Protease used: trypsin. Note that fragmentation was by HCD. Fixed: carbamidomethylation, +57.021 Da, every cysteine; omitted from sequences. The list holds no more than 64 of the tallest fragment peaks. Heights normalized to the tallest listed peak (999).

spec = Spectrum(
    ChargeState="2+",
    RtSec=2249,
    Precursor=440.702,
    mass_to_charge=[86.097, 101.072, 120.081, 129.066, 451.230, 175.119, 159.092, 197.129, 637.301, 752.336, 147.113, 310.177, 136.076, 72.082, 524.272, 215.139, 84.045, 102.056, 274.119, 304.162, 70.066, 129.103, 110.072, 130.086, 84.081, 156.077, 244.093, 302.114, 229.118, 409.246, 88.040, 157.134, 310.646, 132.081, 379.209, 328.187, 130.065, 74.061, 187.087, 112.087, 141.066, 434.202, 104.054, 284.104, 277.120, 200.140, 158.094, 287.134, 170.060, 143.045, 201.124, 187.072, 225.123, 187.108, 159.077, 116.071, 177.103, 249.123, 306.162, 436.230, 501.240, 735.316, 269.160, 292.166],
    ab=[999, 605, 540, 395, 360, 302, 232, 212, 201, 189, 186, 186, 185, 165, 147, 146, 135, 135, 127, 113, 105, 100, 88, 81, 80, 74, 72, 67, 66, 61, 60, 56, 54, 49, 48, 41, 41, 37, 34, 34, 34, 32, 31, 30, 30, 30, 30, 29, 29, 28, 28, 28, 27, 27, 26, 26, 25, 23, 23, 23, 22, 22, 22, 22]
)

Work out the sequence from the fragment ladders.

Precursor m/z = 440.702, charge = 2+, neutral mass = 879.389 Da.

Series: y; read from: C-terminus; start: water plus a proton (19.018):
y1 175.119: +156.101 = R
y2 304.162: +129.043 = E
y3 451.230: +147.068 = F
y5 752.336: +301.106 = perhaps D + W (order unknown)
Spacing between the final y ion and MH+: 128.06 = perhaps Q, or A + G (order unknown)

b ladder, starting at 1.007 for a proton, read from the N-terminus:
b 129.066: +128.059 = perhaps Q, or A + G (order unknown)
b 244.093: +115.027 = D

From b 244.093, y 451.230 and the neutral mass: 186.08 = W

From these steps alone: [128.059]DWFER.

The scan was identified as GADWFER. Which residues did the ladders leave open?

- GA: calculated 128.059, observed 128.059
Whole peptide: calculated 879.388 Da, measured 879.389.

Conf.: 0.98
Annotation:
* 84.045 = imm. E-H2O
* 88.040 = imm. D
* 101.072 = a2
* 102.056 = imm. E
* 112.087 = imm. R-NH3
* 120.081 = imm. F
* 129.066 = b2
* 158.094 = y1-NH3
* 159.077 = internal-AD-CO
* 159.092 = imm. W
* 175.119 = y1
* 187.072 = internal-AD
* 244.093 = b3
* 249.123 = internal-FE-CO
* 274.119 = internal-DW-CO
* 277.120 = internal-FE
* 287.134 = y2-NH3
* 302.114 = internal-DW
* 304.162 = y2
* 310.646 = y4-NH3++
* 434.202 = y3-NH3
* 451.230 = y3
* 735.316 = y5-NH3
* 752.336 = y5